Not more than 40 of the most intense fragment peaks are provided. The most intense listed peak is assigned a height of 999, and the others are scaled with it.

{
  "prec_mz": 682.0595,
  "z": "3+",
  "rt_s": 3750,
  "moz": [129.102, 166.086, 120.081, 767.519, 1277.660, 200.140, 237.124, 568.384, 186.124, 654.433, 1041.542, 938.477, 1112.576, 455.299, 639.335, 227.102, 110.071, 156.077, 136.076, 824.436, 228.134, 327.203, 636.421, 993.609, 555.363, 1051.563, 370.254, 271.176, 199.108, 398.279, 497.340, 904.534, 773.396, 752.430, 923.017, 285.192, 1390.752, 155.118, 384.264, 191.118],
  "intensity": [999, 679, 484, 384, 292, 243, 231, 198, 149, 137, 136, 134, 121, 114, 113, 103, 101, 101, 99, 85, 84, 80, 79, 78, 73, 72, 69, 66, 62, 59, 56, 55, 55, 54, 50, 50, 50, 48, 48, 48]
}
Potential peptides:
#1 AKAVGKVIPELNGKLTGMAF | low
#2 AKAVGKVLPELNGKLTGMAF | low
Assignments (first sequence):
immonium F 120.081
y1 166.086
int(GK) 186.124
int(PE-CO) 199.108
b2 200.140
int(PE) 227.102
int(LN) 228.134
y2 237.124
b3 271.176
int(VGK) 285.192
b8++ 384.264
int(GKVI) 398.279
b6 555.363
b7-H2O 636.421
y12++ 639.335
b7 654.433
b8 767.519
y8 824.436
b18++ 904.534
y18++ 923.017
y9 938.477
b10 993.609
y10 1051.563
y12 1277.660
y13 1390.752

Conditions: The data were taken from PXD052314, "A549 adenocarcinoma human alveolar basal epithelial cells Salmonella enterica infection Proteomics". Species in the dataset: Escherichia coli and Homo sapiens. Recorded for this sample: strain: A549; material: cells. Undigested sample; no protease applied. The spectra come from Orbitrap Exploris 480, and fragmentation was by HCD.